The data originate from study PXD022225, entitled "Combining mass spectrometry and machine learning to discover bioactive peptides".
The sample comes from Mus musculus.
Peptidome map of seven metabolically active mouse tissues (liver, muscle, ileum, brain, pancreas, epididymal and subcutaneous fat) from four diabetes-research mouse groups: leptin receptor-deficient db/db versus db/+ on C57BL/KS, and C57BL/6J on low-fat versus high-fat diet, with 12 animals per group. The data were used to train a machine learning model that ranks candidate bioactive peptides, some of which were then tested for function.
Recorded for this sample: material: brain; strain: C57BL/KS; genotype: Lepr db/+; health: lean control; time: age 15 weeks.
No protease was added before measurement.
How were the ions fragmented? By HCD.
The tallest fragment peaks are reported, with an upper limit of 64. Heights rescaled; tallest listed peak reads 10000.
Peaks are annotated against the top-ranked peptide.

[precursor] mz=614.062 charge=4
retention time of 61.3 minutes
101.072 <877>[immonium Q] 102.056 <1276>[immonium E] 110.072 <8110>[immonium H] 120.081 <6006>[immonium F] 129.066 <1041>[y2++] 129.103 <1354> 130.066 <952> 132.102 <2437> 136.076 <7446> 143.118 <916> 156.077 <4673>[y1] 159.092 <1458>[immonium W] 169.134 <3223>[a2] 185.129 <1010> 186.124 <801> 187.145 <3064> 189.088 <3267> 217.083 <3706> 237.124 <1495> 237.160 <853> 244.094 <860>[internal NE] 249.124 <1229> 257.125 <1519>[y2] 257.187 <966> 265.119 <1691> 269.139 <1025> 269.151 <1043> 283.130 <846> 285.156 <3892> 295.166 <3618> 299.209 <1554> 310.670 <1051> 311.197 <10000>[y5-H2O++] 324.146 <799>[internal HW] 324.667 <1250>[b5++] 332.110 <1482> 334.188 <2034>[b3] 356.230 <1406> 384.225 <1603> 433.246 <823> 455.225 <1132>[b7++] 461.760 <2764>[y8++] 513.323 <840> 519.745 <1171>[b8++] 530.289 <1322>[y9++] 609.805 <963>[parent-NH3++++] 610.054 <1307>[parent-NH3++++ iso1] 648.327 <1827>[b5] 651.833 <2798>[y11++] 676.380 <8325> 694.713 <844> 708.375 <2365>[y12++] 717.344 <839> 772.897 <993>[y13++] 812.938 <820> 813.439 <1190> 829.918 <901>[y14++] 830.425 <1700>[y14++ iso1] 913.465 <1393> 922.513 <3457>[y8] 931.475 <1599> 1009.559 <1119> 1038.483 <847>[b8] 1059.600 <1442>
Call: PVHWQFNELDQHPADRILTH [99%]
Modified residues: none
Calculated monoisotopic mass: 2452.2036 Da
Intensity explained: 50%
Cleavages seen: 10 of 19
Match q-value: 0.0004
Organism: Mus musculus
Measured neutral mass: 2452.219 Da
Stretches of unproven order: P1-H3, W4-Q5, D10-Q11, P13-L18